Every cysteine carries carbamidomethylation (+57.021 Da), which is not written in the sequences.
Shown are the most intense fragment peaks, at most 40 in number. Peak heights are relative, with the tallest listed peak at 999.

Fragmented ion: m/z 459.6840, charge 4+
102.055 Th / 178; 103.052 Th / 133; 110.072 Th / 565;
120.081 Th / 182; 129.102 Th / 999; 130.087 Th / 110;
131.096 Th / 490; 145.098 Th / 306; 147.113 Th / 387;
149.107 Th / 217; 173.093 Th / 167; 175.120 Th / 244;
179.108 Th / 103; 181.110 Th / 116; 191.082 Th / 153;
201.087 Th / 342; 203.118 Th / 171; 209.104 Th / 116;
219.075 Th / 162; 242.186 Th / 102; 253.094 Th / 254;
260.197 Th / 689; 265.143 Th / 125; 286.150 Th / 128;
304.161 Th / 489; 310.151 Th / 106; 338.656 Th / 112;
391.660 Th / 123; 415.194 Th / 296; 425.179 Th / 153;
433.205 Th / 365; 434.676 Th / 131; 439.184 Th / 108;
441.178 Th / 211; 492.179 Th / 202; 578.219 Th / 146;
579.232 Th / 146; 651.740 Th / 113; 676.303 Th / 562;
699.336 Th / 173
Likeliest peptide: TAHDFESHDDM[Oxidation]TEER
Probability: 99%
Runners-up: none found
Theoretical neutral mass: 1834.7064 Da
Mass error: +0.3 ppm
Matched intensity: 35%
Backbone bonds with an ion: 8 of 14
Protein match: Photosystem I P700 chlorophyll a apoprotein A2 (psaB, Q8MFA2)
Species: Physcomitrium patens
Ion assignments:
y(1)+: 175.12
y(2)+: 304.16
y(3)+: 433.21
b(2)+: 173.09
b(3)+: 310.15
b(4)+: 425.18
b(10)++: 578.22
b(11)++: 651.74
y(2)-H2O+: 286.15
y(3)-H2O+: 415.19
a(2)+: 145.10
immonium E: 102.06
immonium H: 110.07
immonium F: 120.08

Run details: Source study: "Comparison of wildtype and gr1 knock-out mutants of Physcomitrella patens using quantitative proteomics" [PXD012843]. This sample is of Physcomitrium patens origin. Experimental condition: material: protonema; treatment: low light; mixed genotypes: wild type background (plastid roGFP2 sensor line) and gr1 knockout. Enzyme: trypsin. The mass spectrometer used was Q Exactive, with HCD as the fragmentation method.